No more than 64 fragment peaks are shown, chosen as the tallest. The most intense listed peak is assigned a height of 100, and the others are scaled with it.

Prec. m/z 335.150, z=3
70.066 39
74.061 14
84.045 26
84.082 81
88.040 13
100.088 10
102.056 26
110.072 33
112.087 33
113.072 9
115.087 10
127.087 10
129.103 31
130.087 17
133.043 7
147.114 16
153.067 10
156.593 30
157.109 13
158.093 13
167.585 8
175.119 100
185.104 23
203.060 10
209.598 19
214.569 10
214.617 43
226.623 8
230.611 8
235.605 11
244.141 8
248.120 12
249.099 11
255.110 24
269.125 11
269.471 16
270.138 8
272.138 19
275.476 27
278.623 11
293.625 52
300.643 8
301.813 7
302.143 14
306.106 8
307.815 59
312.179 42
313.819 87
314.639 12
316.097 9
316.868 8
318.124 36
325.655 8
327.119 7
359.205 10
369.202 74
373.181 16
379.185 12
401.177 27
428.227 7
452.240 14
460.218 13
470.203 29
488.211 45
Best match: DRESM[Oxidation]GHR
Certainty: confident, 99%
Mods: oxidation on M5; Intensity explained: 58%; Source protein: Heterogeneous nuclear ribonucleoprotein F (HNRNPF, P52597)
Fragment ions:
y1 175.119
parent-CH4SO 3+ 313.819
y3 369.202
y5-NH3 2+ 293.625
b4 488.211
y2 312.179
b5 2+ 318.124
immonium H 110.072
immonium R-NH3 112.087
y2 2+ 156.593
b4-H2O 470.203
b3 401.177
immonium E 102.056
immonium E-H2O 84.045
b2-NH3 255.110
y3 2+ 185.104
b2 272.138
a3 373.181
y5 2+ 302.143
y4-CH4SO 452.240
a4 460.218
y1-NH3 158.093
a1 88.040
y1-H2O 157.109
b4-H2O 2+ 235.605
a2 244.141
y5-CH4SO 2+ 270.138

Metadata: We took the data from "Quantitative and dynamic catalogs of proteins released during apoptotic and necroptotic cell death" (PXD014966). organism=Homo sapiens. Experimental condition: time: 7 h; method: label-free. The digesting enzyme was trypsin. Note that fragmentation was by HCD.